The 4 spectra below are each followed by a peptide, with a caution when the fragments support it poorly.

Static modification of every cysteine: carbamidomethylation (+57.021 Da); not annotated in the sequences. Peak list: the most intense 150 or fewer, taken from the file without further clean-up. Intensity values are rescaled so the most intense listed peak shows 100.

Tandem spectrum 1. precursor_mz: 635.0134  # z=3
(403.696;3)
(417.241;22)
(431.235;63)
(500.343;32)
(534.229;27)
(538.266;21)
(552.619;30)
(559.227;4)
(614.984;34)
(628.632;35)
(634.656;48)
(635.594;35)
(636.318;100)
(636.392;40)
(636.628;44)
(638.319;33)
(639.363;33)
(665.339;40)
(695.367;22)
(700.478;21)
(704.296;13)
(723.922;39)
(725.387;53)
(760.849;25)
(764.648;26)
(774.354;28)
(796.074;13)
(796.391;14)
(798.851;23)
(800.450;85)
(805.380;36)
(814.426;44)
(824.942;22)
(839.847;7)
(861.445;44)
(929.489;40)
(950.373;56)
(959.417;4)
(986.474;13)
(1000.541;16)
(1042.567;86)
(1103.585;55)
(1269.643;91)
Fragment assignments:
mz,ion
800.450,y(7)
929.489,y(8)
1042.567,y(9)
725.387,y(13)++
665.339,b(6)
861.445,b(8)
431.235,b(8)++
1103.585,b(10)
638.319,b(12)++
Proposed sequence: ARPEPNPVIEGDLK[Lactyl]PAK
Chance of being right: 0.35
Competing matches: other (prob. 0.65)
Neutral mass: 1902.018 Da

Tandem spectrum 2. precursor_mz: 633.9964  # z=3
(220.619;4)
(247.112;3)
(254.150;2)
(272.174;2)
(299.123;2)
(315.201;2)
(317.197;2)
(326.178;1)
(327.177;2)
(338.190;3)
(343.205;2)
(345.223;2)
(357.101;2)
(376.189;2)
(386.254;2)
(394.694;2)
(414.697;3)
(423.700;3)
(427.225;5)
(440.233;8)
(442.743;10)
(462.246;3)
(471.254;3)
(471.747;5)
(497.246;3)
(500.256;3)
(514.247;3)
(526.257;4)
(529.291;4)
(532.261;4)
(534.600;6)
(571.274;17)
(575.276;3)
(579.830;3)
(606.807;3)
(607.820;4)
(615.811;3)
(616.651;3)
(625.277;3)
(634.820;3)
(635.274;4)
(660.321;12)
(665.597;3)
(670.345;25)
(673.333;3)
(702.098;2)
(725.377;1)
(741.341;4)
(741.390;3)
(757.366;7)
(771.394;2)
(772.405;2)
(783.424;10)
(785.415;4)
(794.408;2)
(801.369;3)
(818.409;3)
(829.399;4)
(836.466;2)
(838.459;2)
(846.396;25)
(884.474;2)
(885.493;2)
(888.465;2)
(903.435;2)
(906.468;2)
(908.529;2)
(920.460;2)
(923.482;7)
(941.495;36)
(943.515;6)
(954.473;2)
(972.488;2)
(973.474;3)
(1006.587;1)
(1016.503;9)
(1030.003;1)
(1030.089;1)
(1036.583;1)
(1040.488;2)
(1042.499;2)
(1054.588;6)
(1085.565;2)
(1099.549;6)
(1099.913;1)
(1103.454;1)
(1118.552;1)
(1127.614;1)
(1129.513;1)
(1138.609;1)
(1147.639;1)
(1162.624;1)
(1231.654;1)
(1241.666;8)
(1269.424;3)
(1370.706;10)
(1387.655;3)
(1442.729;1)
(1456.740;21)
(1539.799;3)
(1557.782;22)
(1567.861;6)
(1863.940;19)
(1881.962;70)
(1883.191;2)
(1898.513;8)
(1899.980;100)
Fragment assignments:
mz,ion
440.233,y(3)
220.619,y(3)++
571.274,y(4)
670.345,y(5)
783.424,y(6)
884.474,y(7)
442.743,y(7)++
941.495,y(8)
471.254,y(8)++
1054.588,y(9)
1456.740,y(12)
1557.782,y(13)
660.321,b(5)
846.396,b(6)
423.700,b(6)++
1016.503,b(8)
615.811,b(10)++
923.482,y(8)-H2O
462.246,y(8)-H2O++
1036.583,y(9)-H2O
1539.799,y(13)-H2O
427.225,b(3)-NH3
514.247,b(4)-NH3
414.697,b(6)-H2O++
1099.549,b(9)-H2O
606.807,b(10)-H2O++
1442.729,b(12)-H2O
315.201,a(2)
1899.980,parent
532.261,internal-K[hydroxyisobutyryl]TSE
Proposed sequence: QK[hydroxyisobutyryl]TSEWIGTLVMQHR
Chance of being right: 0.85
Competing matches: other (prob. 0.15)
Molecular formula: C83H134N24O25S
Error: +0.1 ppm
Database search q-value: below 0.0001
Neutral mass: 1898.967 Da

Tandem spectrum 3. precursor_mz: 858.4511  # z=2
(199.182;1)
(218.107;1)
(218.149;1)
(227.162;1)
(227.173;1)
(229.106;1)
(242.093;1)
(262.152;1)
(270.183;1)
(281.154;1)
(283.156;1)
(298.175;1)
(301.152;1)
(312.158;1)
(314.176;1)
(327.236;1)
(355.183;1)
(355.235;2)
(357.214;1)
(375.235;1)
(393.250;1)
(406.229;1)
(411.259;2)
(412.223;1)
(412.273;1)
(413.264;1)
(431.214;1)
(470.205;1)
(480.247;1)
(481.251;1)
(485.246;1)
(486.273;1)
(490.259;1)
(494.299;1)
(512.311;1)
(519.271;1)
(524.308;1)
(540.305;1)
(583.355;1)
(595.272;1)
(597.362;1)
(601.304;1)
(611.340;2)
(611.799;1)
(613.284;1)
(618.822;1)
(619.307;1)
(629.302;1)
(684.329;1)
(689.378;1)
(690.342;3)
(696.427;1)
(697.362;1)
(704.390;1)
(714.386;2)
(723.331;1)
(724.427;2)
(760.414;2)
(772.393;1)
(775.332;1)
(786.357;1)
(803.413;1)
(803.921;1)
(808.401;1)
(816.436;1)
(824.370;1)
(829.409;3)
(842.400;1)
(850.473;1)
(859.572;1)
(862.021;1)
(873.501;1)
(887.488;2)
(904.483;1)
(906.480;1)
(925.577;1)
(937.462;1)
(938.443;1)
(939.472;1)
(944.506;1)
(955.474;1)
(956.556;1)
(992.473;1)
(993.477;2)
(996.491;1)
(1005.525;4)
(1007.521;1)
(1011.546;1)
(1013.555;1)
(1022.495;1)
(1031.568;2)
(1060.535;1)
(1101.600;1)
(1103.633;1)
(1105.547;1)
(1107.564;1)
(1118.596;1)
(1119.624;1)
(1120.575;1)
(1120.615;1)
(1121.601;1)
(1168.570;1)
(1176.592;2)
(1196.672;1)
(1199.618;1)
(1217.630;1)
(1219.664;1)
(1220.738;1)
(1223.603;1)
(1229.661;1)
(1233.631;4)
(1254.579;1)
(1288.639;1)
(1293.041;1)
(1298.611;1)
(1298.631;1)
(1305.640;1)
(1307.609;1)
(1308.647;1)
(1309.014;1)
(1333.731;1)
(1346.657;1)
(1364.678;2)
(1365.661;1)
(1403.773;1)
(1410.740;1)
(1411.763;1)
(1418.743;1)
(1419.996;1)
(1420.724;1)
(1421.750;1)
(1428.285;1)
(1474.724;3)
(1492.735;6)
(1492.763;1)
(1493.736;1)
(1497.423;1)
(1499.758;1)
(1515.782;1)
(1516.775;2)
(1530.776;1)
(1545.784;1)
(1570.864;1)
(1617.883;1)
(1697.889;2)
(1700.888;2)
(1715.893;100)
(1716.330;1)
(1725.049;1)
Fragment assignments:
mz,ion
218.149,y(2)
494.299,y(4)
772.393,y(6)
829.409,y(7)
992.473,y(8)
1105.547,y(9)
1176.592,y(10)
1305.640,y(11)
1515.782,y(13)
298.175,b(2)
411.259,b(3)
540.305,b(4)
611.340,b(5)
724.427,b(6)
887.488,b(7)
944.506,b(8)
1107.564,b(9)
611.799,b(10)++
281.154,b(2)-NH3
393.250,b(3)-H2O
684.329,b(11)-H2O++
270.183,a(2)
512.311,a(4)
696.427,a(6)
1715.893,parent
Proposed sequence: K[Lactyl]PLEALYGYDYLAK
Chance of being right: 0.40
Competing matches: other (prob. 0.60)
Neutral mass: 1714.888 Da

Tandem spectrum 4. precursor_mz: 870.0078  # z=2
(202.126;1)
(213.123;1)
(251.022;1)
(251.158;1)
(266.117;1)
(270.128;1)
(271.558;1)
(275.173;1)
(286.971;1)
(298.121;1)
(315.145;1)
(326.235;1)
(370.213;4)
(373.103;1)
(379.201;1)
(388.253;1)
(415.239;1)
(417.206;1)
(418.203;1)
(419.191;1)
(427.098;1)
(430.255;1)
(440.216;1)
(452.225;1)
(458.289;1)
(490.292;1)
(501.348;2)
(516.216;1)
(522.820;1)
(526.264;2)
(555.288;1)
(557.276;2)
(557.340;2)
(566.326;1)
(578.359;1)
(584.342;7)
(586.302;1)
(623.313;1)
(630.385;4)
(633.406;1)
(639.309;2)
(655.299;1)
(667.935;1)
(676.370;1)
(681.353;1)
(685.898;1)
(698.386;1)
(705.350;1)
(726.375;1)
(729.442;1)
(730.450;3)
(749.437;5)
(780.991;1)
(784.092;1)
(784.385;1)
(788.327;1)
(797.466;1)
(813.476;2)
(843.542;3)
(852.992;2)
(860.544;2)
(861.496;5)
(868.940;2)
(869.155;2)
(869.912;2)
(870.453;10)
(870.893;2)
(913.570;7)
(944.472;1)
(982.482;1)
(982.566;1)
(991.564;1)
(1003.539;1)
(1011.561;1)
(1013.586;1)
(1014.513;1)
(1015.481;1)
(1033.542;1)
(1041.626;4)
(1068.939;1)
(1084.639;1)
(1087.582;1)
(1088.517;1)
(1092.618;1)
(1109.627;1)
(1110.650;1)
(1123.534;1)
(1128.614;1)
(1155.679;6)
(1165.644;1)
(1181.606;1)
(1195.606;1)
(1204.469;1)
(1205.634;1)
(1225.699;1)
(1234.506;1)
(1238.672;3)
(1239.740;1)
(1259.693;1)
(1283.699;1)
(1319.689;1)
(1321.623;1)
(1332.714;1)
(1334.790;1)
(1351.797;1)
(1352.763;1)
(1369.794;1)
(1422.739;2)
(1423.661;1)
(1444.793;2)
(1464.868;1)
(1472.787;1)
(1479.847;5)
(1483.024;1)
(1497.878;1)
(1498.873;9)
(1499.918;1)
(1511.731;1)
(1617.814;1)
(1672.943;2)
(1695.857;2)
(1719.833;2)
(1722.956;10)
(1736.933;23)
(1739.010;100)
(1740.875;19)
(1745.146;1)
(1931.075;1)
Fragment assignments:
mz,ion
275.173,y(2)
388.253,y(3)
501.348,y(4)
630.385,y(5)
729.442,y(6)
913.570,y(8)
1041.626,y(9)
1155.679,y(10)
1369.794,y(11)
1497.878,y(12)
749.437,y(12)++
813.476,y(13)++
370.213,b(3)
584.342,b(4)
698.386,b(5)
1109.627,b(9)
1238.672,b(10)
1464.868,b(12)
1351.797,y(11)-H2O
1352.763,y(11)-NH3
1479.847,y(12)-H2O
566.326,b(4)-H2O
681.353,b(5)-NH3
1092.618,b(9)-NH3
861.496,parent-NH3++
1739.010,parent
Proposed sequence: LQQK[hydroxyisobutyryl]NQALVELLQK
Chance of being right: 0.90
Competing matches: none close
Molecular formula: C77H135N21O24
Error: +1.2 ppm
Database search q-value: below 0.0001
Neutral mass: 1738.001 Da

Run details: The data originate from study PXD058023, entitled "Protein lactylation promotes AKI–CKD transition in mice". organism=Mus musculus. Protease: trypsin. For these measurements the instrument was timsTOF Pro. Peaks come from MaxQuant's processed lists, in which most multiply charged fragments are given as 1+.